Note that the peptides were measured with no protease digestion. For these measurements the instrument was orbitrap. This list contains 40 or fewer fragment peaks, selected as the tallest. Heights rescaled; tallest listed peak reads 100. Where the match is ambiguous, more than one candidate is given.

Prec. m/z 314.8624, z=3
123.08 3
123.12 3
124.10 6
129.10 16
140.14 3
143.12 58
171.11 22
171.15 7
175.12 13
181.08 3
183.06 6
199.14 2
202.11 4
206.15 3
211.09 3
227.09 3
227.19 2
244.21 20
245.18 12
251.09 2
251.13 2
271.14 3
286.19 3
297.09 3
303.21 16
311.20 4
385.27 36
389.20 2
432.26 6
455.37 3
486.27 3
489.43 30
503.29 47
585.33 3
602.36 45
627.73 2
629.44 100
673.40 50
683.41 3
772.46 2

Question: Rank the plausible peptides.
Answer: AVVAVAEKR
Assignment confidence: 0.99

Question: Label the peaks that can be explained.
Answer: {"y1": 175.12, "y2": 303.21, "y3": 432.26, "y4": 503.29, "y5": 602.36, "y6": 673.40, "b2": 171.11, "y2-NH3": 286.19, "y4-NH3": 486.27, "a2": 143.12, "internal-VV-CO": 171.15, "internal-VV": 199.14}